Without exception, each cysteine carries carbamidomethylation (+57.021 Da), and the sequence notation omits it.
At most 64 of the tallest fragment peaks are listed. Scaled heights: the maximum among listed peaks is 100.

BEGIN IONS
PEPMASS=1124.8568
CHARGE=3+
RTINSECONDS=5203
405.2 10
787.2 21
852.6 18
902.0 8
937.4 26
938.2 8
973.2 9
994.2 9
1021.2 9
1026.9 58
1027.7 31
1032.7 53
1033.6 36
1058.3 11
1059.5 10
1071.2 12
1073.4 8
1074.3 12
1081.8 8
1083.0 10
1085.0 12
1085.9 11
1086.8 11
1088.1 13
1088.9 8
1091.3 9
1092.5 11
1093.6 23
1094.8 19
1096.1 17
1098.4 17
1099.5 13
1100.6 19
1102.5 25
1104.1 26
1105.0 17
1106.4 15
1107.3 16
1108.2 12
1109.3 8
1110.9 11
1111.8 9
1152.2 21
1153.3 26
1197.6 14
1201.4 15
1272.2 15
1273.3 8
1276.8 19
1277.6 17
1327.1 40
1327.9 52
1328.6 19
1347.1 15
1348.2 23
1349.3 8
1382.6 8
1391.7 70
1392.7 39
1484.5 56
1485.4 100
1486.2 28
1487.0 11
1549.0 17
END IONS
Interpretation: YLQWETCFEELGLDLKPVTDCYTSGYGK - high
Mods: only the fixed ones
Molecular formula: C152H222N34O49S2
Monoisotopic mass: 3371.5366 Da
Backbone bonds with an ion: 8 of 27
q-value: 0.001
Precursor neutral mass: 3371.549 Da
Residues the ladder does not order: Y1-L2, C7-E10, G12-L13, D14-K28
Fragment assignments: 852.6 -> y15++, 937.4 -> y17++, 994.2 -> y18++, 1276.8 -> y22++, 1327.1 -> y23++, 1391.7 -> y24++, 1484.5 -> y25++, 1549.0 -> y26++, 1032.7 -> y26+++, 405.2 -> b3+, 1102.5 -> b18-H2O++, 1153.3 -> b19-H2O++

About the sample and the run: Enzyme used for proteolysis: trypsin. Ions fragmented via CID. Fragments were measured at unit resolution, so match them within 0.5 m/z.